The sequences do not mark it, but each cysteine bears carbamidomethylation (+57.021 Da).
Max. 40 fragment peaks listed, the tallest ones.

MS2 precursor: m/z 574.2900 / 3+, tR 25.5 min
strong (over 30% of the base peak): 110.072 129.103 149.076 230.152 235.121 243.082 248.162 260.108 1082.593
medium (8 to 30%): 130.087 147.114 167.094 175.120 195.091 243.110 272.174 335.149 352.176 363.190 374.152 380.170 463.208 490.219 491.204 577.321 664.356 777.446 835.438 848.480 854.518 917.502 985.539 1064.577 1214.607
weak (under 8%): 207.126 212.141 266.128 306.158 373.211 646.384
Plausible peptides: {"MQNAGHPHALSTLDTK": "very strong"}
PTMs: none; Theoretical neutral mass: 1719.8363 Da; Precursor error: +6.9 ppm; Explained intensity: 77%; Backbone bonds with an ion: 11 of 15; Observed mass: 1719.848 Da; Order taken from the database: M1-Q2, A4-H6, T12-L13
Interpreted peaks: y1+ +K = 147.114; y2+ +T = 248.162; y3+ +D = 363.190; y5+ +TL = 577.321; y6+ +S = 664.356; y7+ +L = 777.446; y8+ +A = 848.480; y9+ +H = 985.539; y10+ +P = 1082.593; b2+ +MQ = 260.108; b3+ +N = 374.152; y1-H2O+ = 129.103; y1-NH3+ = 130.087; y2-H2O+ = 230.152; y10-H2O+ = 1064.577; b2-NH3+ = 243.082; internal GH-CO = 167.094; internal GH = 195.091; internal HP-CO = 207.126; internal HP = 235.121; internal QN = 243.110; internal AGH = 266.128; internal PHA = 306.158; internal ALST = 373.211; internal NAGH = 380.170; imm H = 110.072

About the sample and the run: The sample material stems from Homo sapiens. The fragments were produced by HCD.